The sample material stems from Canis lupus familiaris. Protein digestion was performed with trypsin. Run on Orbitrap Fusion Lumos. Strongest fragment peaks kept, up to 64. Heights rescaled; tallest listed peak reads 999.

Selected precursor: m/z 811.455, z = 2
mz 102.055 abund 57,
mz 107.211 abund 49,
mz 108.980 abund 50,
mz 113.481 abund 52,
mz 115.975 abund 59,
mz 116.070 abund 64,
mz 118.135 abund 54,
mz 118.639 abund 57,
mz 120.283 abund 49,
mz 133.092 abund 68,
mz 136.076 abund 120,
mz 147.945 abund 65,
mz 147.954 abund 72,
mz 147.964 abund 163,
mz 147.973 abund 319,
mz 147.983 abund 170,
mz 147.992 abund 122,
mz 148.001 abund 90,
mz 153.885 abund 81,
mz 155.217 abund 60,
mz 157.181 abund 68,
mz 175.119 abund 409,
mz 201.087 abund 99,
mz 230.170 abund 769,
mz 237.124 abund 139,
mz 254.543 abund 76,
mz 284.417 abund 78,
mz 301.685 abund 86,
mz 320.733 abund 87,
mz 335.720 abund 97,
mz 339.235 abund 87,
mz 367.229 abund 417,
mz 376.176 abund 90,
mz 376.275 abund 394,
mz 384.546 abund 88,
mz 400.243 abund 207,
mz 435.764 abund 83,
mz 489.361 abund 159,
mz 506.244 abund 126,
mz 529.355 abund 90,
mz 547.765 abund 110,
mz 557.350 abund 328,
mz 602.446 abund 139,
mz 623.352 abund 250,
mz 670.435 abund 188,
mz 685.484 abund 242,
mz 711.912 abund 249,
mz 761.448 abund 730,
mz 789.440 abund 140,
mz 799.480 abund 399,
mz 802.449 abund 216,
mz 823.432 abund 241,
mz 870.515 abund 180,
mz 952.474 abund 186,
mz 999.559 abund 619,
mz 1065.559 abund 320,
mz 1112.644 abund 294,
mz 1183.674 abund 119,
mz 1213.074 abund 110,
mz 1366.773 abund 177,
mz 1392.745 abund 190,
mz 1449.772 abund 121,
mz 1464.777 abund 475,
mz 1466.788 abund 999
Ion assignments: 175.119 is y1 +R, 623.352 is y5, 823.432 is y7 +AE, 952.474 is y8 +E, 1065.559 is y9 +L, 557.350 is b2 +[+229.1629]-VK[+100.0160], 670.435 is b3 +L, 799.480 is b4 +E, 870.515 is b5 +A, 435.764 is b5++, 999.559 is b6 +E, 1112.644 is b7 +I, 1183.674 is b8 +A, 529.355 is a2, 802.449 is precursor-H2O++, 102.055 is Imm-E, 136.076 is Imm-Y, 230.170 is tag ion
Top hit: [+229.1629]-VK[+100.0160]LEAEIATYR 90%
PTMs: a TMT 6/10/11-plex tag on the N-terminus and succinylation on K2 | Elemental formula: C70[13C]4H121N16[15N]O23 | Monoisotopic mass: 1620.8926 Da | Share of listed intensity explained: 39% | Cleavages seen: 8 of 10 | Order taken from the database: V1-K2, T9-Y10